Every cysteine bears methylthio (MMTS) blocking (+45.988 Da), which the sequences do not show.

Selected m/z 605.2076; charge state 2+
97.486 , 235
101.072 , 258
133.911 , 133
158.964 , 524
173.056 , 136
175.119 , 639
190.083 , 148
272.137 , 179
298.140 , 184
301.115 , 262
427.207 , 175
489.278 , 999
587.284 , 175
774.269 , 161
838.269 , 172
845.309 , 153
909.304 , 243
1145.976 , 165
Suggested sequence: DGQACM(ox)DHDR
Confidence: very strong
Modifications: oxidation on M6 | Theoretical neutral mass: 1208.4009 Da | Mass error: -0.2 ppm | Explained intensity: 48% | Cleavages seen: 5 of 9 | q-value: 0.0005 | From protein: Leucine--tRNA ligase, cytoplasmic (CDC60, P26637) | Taxon: Saccharomyces cerevisiae | Precursor neutral mass: 1208.401 Da
Assignments: 175.12 (y1) | 427.21 (y3) | 838.27 (y6) | 909.30 (y7) | 173.06 (b2) | 301.12 (b3) | 272.14 (y2-H2O) | 774.27 (y6-CH4SO) | 845.31 (y7-CH4SO) | 101.07 (Q immonium)

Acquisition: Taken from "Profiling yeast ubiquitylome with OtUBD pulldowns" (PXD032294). The analysed material came from Saccharomyces cerevisiae. Conditions of this sample: material: whole cell lysate, affinity pulldown eluate; medium: YPD; time: mid-exponential phase. The enzyme used for digestion was trypsin. The instrument in this experiment was Q Exactive.